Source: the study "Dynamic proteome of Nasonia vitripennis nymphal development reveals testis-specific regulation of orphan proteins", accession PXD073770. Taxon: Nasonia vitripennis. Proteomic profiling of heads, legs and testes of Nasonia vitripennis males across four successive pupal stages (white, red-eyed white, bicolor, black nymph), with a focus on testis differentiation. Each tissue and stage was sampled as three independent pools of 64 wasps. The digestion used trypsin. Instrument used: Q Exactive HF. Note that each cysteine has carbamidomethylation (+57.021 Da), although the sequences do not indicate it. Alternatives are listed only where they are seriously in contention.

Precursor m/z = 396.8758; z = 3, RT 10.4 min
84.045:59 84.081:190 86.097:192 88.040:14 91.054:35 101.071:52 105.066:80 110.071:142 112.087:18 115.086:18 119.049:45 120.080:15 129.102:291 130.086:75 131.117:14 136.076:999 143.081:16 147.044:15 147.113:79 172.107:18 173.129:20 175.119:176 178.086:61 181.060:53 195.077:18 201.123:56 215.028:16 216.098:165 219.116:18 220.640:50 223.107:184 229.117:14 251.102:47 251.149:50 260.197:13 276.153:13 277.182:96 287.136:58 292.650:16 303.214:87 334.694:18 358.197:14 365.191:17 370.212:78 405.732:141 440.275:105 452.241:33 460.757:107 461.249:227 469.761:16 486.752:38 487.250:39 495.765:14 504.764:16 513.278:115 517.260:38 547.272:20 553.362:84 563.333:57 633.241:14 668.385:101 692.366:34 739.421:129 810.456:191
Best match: YSQAADLHKR (confidence 0.99)
PTMs: none; Theoretical neutral mass: 1187.6047 Da; Error: +0.7 ppm; Bonds covered: 9 of 9; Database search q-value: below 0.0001; Taxon: Nasonia vitripennis; Neutral mass: 1187.606 Da
Fragment assignments: 84.045 imm. Q-NH3 | 84.081 imm. K-NH3 | 86.097 imm. L/I | 88.040 imm. D | 101.071 imm. Q | 110.071 imm. H | 112.087 imm. R-NH3 | 115.086 internal AA-CO | 136.076 imm. Y | 143.081 internal AA | 175.119 y1 | 201.123 internal DL-CO | 216.098 internal SQ | 220.640 y3 2+ | 223.107 a2 | 229.117 internal DL | 251.102 b2 | 251.149 internal LH | 277.182 y4 2+ | 287.136 internal SQA | 303.214 y2 | 334.694 y5 2+ | 370.212 y6 2+ | 405.732 y7 2+ | 440.275 y3 | 460.757 y8-H2O 2+ | 461.249 y8-NH3 2+ | 469.761 y8 2+ | 504.764 y9-NH3 2+ | 513.278 y9 2+ | 553.362 y4 | 668.385 y5 | 739.421 y6 | 810.456 y7